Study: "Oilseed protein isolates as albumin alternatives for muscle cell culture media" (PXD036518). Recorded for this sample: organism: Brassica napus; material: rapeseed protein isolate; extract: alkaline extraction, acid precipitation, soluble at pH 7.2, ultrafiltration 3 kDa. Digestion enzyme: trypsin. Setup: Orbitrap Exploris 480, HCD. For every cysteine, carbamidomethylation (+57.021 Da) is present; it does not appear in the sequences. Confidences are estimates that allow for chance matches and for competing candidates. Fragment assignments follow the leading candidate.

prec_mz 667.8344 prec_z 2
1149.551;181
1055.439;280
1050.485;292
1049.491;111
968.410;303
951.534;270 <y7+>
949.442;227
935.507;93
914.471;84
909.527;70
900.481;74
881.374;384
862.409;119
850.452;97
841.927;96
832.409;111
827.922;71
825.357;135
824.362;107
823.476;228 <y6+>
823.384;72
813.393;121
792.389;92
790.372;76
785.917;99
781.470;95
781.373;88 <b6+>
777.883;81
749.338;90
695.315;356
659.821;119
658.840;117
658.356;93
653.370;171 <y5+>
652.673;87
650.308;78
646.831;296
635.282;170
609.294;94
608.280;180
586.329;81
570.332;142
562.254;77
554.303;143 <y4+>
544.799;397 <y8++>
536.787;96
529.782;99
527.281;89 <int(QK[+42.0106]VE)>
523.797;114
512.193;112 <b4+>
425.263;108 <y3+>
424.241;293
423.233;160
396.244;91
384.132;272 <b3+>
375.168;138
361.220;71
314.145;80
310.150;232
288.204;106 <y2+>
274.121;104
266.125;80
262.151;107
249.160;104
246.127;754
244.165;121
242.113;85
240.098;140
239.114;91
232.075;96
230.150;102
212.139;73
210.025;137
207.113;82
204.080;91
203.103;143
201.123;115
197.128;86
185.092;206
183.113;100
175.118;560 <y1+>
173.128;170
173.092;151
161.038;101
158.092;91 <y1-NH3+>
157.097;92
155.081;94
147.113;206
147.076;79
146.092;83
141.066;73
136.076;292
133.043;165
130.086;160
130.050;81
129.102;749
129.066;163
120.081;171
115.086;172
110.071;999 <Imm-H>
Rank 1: DMHQK[+42.0106]VEHIR
How sure: 45%
Alternatives: DMHQK[+42.0106]VEHLR [45%]
I/L variants: identical fragment masses.